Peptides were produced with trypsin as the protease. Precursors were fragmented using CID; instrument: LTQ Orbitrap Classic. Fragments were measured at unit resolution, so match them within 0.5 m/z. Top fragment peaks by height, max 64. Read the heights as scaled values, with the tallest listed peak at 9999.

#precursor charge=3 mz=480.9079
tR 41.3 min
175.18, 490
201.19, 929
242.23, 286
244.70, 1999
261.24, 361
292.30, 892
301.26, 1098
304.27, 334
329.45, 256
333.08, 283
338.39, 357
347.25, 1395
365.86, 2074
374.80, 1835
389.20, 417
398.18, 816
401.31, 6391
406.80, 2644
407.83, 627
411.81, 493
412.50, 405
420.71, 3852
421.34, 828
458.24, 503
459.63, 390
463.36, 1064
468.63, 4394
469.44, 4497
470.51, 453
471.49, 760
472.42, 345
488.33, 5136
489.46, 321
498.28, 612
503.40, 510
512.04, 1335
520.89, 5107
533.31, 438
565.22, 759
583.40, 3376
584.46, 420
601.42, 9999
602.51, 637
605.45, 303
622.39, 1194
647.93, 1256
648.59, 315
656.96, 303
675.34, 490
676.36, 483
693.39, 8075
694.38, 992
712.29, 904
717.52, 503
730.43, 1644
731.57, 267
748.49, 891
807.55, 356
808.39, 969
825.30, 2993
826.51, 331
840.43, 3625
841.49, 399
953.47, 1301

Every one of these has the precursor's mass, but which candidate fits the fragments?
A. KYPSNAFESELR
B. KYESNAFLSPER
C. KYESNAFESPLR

B

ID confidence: almost certain
Assignments:
y1: 175.18
y3++: 201.19
y4++: 244.70
b2: 292.30
y5++: 301.26
y2: 304.27
b6++: 347.25
y6-H2O++: 365.86
y6++: 374.80
y3: 401.31
b7-H2O++: 411.81
b7++: 420.71
b3: 421.34
y4: 488.33
y4 isotope: 489.46
b9-H2O++: 512.04
b9++: 520.89
y5-H2O: 583.40
y5: 601.42
y5 isotope: 602.51
b5: 622.39
y11-H2O++: 647.93
y11++: 656.96
b6-H2O: 675.34
b6: 693.39
b6 isotope: 694.38
y6-H2O: 730.43
y6-H2O isotope: 731.57
y6: 748.49
b7: 840.43
b7 isotope: 841.49
b8: 953.47